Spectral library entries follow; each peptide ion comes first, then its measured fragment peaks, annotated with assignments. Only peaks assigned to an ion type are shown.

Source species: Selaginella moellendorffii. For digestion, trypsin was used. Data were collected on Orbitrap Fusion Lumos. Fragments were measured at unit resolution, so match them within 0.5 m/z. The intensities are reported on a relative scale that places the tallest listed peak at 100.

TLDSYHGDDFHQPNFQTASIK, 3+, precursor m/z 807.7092
558.60 8.96% = y10-18^2
644.82 10.05% = b11^2
698.46 9.57% = y18^3
717.53 6.53% = b6
736.75 17.82% = y19^3
767.33 8.49% = y13^2
853.31 19.28% = y15^2
889.64 4.76% = b8
908.73 5.86% = y8
921.89 31.00% = y16^2
952.25 4.87% = b16^2
1003.37 8.74% = y17^2
1004.63 42.21% = b9
1005.75 100.00% = y9
1006.75 47.78% = y9 13C
1072.91 9.68% = b19-18^2
1081.91 4.39% = b19^2
1104.46 32.68% = y19^2
1133.78 8.62% = y10
1134.83 6.70% = y10 13C
1288.79 10.13% = b11
1289.83 6.67% = b11 13C
Estimated confidence: 99%